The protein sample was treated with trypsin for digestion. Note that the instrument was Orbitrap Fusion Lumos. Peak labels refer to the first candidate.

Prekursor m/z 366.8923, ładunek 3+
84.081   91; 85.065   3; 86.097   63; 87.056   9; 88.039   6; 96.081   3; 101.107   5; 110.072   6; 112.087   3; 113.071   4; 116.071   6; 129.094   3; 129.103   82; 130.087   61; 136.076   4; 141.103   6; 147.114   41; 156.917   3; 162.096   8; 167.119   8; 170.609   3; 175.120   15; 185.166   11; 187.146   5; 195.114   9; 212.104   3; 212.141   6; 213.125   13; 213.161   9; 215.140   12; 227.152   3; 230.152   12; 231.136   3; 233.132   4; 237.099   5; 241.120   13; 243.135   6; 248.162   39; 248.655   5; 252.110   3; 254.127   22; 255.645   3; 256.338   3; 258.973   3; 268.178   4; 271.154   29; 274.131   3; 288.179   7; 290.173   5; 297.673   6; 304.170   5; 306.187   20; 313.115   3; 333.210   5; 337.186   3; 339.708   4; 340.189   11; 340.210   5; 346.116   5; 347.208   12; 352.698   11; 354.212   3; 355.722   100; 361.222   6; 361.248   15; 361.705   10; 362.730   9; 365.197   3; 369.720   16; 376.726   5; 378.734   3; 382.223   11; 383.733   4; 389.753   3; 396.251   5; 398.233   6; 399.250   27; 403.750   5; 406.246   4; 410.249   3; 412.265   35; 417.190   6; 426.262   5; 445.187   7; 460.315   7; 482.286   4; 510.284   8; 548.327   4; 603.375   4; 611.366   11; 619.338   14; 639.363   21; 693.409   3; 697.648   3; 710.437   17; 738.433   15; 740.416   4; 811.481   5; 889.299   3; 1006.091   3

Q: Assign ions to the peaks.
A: 147.114 y1 | 248.162 y2 | 361.248 y3 | 460.315 y4 | 603.375 y5 | 271.154 b2 | 399.250 b3 | 248.655 b4++ | 639.363 b5 | 738.433 b6 | 369.720 b6++ | 426.262 b7++ | 129.103 y1-H2O | 130.087 y1-NH3 | 230.152 y2-H2O | 231.136 y2-NH3 | 116.071 y2-NH3++ | 254.127 b2-NH3 | 382.223 b3-NH3 | 87.056 a1 | 611.366 a5 | 710.437 a6 | 361.222 p-NH3+++ | 340.189 int(PE(me)V) | 84.081 immonium K-NH3 | 86.097 immonium L/I | 101.107 immonium K | 112.087 immonium R-NH3

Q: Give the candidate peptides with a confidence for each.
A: NRKPE(me)VITK, 90%

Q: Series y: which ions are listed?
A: y1, y2, y3, y4 and y5.

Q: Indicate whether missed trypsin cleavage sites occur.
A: 1 left uncut: after R2.

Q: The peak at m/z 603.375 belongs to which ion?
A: Ion: y5. m/z: 603.375. Corresponds to the last 5 residues (EVITK), charge 1+.

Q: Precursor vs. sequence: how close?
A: theoretical_mz=366.8925; error=-0.6 ppm.